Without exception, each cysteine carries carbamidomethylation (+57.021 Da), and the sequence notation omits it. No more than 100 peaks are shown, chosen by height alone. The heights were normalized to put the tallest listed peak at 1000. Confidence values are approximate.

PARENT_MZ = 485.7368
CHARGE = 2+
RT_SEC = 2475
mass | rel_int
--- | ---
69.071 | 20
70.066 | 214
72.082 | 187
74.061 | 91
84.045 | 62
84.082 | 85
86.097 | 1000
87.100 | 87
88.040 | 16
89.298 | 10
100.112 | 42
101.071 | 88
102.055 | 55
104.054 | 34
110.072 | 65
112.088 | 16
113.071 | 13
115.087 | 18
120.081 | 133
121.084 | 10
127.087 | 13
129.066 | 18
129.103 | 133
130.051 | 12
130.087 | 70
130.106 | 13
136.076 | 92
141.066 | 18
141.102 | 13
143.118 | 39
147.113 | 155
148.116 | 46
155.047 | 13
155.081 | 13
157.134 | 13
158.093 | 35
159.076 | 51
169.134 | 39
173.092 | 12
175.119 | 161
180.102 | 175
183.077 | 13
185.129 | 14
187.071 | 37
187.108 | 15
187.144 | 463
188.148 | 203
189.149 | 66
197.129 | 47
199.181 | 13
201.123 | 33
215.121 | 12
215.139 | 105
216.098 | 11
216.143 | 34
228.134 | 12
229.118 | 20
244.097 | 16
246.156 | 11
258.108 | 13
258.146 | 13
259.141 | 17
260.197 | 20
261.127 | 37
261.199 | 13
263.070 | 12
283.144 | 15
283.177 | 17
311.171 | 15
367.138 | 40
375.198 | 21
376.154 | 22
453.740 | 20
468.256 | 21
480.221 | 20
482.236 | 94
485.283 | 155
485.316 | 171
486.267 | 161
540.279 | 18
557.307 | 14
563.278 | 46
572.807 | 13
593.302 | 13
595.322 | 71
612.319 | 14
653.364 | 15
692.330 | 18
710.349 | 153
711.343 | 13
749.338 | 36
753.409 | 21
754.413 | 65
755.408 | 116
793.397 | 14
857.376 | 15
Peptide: LM[Oxidation]DLGSYR
Probability correct: 99%
Also possible: none found
Calculated monoisotopic mass: 969.4590 Da | Explained intensity: 32% | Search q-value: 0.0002 | Order not shown by the fragments: G5-Y7
Interpreted peaks: 175.119 y1 +R, 482.236 y4 +GSY, 595.322 y5 +L, 710.349 y6 +D, 857.376 y7 +M[Oxidation], 261.127 b2 +LM[Oxidation], 376.154 b3 +D, 158.093 y1-NH3, 692.330 y6-H2O, 197.129 b2-CH4SO, 453.740 prec-CH4SO(2+), 258.146 internal-LGS, 86.097 imm L/I, 88.040 imm D, 104.054 imm M, 112.088 imm R-NH3, 136.076 imm Y, 87.100 imm L/I+i

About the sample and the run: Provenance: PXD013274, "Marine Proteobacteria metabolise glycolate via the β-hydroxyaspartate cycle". Taxon: Paracoccus denitrificans PD1222. The sample: strain: PD1222; material: cells; time: mid-exponential phase; extract: SDS lysate, tryptic peptides (SP3). The digesting enzyme was trypsin. MS/MS acquired on Q Exactive.